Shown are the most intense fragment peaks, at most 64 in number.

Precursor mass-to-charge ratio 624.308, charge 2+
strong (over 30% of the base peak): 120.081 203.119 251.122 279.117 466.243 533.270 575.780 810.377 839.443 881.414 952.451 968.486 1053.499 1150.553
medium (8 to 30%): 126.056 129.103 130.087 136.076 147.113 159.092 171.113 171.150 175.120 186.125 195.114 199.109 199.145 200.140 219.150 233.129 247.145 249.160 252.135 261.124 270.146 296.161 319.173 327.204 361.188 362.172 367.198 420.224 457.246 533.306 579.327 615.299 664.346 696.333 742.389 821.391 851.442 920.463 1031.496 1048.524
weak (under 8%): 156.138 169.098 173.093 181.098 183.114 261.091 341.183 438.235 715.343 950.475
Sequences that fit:
1. PPTAANYPSSSR (99%)
Elemental formula: C53H82N16O19
Share of listed intensity explained: 38%
Bond coverage: 8 of 11
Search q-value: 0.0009
Protein match: Serine/arginine repetitive matrix protein 2 (SRRM2, Q9UQ35)
Position in protein: 2317-2328
Taxon: Homo sapiens
Termini: one end was not made by the enzyme
Peak labels: 175.120 [y1 +R] | 533.270 [y5] | 696.333 [y6 +Y] | 810.377 [y7 +N] | 881.414 [y8 +A] | 952.451 [y9 +A] | 1053.499 [y10 +T] | 1150.553 [y11 +P] | 575.780 [y11^2] | 195.114 [b2 +PP] | 296.161 [b3 +T] | 367.198 [b4 +A] | 438.235 [b5 +A] | 715.343 [b7 +NY] | 420.224 [b5-18] | 615.299 [p-18^2] | 252.135 [int(PTA-18)] | 270.146 [int(PTA)] | 341.183 [int(PTAA)] | 136.076 [immonium Y]

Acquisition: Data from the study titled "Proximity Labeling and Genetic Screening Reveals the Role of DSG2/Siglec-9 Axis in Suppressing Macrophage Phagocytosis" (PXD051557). Taxon: Homo sapiens. Proteins were subjected to digestion with trypsin. The peptide ions were fragmented by HCD; the mass spectrometer was Q Exactive.